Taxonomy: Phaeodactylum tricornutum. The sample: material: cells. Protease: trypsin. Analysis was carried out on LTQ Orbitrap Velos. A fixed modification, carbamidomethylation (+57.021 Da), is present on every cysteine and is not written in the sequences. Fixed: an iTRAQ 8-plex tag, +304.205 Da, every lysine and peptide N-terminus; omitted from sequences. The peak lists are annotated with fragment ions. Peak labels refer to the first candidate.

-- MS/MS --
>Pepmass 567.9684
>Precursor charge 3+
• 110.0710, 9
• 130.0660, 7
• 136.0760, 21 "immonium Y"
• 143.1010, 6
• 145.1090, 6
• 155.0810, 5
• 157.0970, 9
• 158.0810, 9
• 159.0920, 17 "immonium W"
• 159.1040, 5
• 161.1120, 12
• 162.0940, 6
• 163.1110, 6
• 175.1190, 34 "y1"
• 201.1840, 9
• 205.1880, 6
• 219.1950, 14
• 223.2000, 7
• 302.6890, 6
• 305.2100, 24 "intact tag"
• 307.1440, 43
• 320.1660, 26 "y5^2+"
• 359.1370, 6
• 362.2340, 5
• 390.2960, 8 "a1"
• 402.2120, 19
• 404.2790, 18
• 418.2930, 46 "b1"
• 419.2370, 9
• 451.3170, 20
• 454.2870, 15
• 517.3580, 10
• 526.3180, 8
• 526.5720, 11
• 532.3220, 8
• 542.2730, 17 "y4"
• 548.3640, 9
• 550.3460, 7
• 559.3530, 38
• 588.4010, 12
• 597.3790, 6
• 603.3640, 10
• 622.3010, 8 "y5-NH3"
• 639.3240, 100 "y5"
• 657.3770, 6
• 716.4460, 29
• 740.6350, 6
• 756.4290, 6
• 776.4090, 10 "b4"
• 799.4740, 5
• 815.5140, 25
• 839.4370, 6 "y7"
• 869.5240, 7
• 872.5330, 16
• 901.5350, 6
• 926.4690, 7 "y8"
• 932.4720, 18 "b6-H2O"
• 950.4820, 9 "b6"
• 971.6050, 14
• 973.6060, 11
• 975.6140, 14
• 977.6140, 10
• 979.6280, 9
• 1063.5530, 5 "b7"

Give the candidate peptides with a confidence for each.
IWGDSSLPGFYR
Confidence: 99%

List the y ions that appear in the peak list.
y1, y4, y5, y7 and y8.

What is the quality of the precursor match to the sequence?
Error +0.3 ppm vs. calculated m/z 567.9682.

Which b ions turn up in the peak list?
b1, b4, b6 and b7.

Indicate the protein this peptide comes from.
Mitochondrial carrier (PTTT1_LOCUS15778, A0A8J9X3F5), residues 203 to 214.